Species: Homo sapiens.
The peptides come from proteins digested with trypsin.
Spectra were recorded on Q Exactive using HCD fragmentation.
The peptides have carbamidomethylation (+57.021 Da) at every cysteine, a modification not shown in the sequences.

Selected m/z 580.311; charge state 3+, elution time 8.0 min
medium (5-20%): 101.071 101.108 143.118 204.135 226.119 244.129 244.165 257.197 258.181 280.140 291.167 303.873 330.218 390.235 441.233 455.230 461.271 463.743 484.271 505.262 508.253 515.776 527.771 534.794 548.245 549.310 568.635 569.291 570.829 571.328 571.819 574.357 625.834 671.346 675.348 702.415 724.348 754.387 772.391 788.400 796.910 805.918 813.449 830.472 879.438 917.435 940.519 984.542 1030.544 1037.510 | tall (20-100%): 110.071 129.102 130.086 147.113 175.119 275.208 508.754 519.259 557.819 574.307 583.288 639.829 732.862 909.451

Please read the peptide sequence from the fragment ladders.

The precursor m/z of 580.311 at charge 3+ translates to a neutral mass of 1737.911 Da.

y ions, from the C-terminus, starting at water plus a proton (19.018):
y1 147.113: +128.095 = K
y2 275.208: +128.095 = K
y3 390.235: +115.027 = D
y4 461.271: +71.036 = A
y5 574.357: +113.086 = L/I
y6 702.415: +128.058 = Q
y7 830.472: +128.057 = Q
Remaining mass between the last y ion and MH+: 908.45 = residues left unassigned

Series: b; read from: N-terminus; start: a proton (1.007):
b? 671.346: +670.339 = residues left unassigned
b? 772.391: +101.045 = T
b? 909.451: +137.060 = H
b? 1037.510: +128.059 = Q

Together the steps give <670.339>THQQLADKK, with each open stretch written as its mass. Read L as L or I.

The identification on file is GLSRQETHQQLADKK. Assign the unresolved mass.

GLSRQE weighs 670.340, for the gap of 670.339.
Calculated mass 1737.912 Da; observed 1737.911 Da.

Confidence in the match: 99%
Fragment annotation:
  101.071 Imm-Q
  101.108 Imm-K
  110.071 Imm-H
  129.102 y1-H2O
  130.086 y1-NH3
  143.118 a2
  147.113 y1
  244.129 int. DK
  257.197 y2-H2O
  258.181 y2-NH3
  275.208 y2
  390.235 y3
  455.230 b8++
  461.271 y4
  484.271 y8++
  519.259 b9++
  534.794 y9++
  574.307 parent-H2O+++
  574.357 y5
  583.288 b10++
  639.829 b11++
  671.346 b6
  675.348 b12++
  702.415 y6
  724.348 b13-NH3++
  732.862 b13++
  754.387 b7-H2O
  772.391 b7
  788.400 b14-NH3++
  796.910 b14++
  813.449 y7-NH3
  830.472 y7
  909.451 b8
  1037.510 b9